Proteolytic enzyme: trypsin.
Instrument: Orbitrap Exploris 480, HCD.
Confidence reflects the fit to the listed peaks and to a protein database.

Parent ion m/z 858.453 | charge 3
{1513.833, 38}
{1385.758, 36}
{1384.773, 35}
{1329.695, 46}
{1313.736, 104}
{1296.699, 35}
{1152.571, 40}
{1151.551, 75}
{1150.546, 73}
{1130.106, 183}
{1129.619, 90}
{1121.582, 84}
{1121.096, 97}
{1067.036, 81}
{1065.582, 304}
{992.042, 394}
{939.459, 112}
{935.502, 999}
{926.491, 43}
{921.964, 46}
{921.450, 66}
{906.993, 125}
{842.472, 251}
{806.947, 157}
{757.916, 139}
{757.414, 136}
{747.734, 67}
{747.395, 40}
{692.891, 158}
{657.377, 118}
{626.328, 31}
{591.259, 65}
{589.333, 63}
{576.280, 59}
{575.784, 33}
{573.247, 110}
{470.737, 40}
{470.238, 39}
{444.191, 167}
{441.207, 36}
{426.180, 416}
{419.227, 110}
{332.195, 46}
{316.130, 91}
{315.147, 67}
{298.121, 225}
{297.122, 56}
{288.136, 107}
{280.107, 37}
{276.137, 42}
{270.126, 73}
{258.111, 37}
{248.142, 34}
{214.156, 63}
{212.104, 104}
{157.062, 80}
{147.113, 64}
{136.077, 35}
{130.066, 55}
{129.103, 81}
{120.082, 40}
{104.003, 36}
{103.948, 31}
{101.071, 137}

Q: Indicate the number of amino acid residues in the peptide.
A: Its length is 24 residues.

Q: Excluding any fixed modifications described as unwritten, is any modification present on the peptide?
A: Nope.

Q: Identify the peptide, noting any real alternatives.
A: EWQFLGEAVEAPQRPFVAVSGGAK (99%)

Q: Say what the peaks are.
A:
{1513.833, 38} y15
{1385.758, 36} unassigned
{1384.773, 35} y14
{1329.695, 46} unassigned
{1313.736, 104} y13
{1296.699, 35} y13-NH3
{1152.571, 40} unassigned
{1151.551, 75} unassigned
{1150.546, 73} unassigned
{1130.106, 183} unassigned
{1129.619, 90} y22++
{1121.582, 84} b20++
{1121.096, 97} y22-NH3++
{1067.036, 81} unassigned
{1065.582, 304} y21++
{992.042, 394} y20++
{939.459, 112} unassigned
{935.502, 999} y19++
{926.491, 43} y19-H2O++
{921.964, 46} unassigned
{921.450, 66} unassigned
{906.993, 125} y18++
{842.472, 251} y17++
{806.947, 157} y16++
{757.916, 139} y15++ iso1
{757.414, 136} y15++
{747.734, 67} unassigned
{747.395, 40} unassigned
{692.891, 158} y14++
{657.377, 118} y13++
{626.328, 31} unassigned
{591.259, 65} b4
{589.333, 63} y7
{576.280, 59} unassigned
{575.784, 33} unassigned
{573.247, 110} b4-H2O
{470.737, 40} unassigned
{470.238, 39} unassigned
{444.191, 167} b3
{441.207, 36} unassigned
{426.180, 416} b3-H2O
{419.227, 110} y5
{332.195, 46} y4
{316.130, 91} b2
{315.147, 67} int. WQ
{298.121, 225} b2-H2O
{297.122, 56} unassigned
{288.136, 107} a2
{280.107, 37} unassigned
{276.137, 42} int. QF
{270.126, 73} unassigned
{258.111, 37} int. GEA
{248.142, 34} int. QF-CO
{214.156, 63} unassigned
{212.104, 104} unassigned
{157.062, 80} unassigned
{147.113, 64} y1
{136.077, 35} unassigned
{130.066, 55} unassigned
{129.103, 81} y1-H2O
{120.082, 40} imm(F)
{104.003, 36} unassigned
{103.948, 31} unassigned
{101.071, 137} imm(Q)

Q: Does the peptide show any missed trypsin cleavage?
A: None were missed.

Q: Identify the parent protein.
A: Phosphoglycerate kinase (pgk, A0A4P6HL23, Solidesulfovibrio carbinolicus), residues 175 to 198.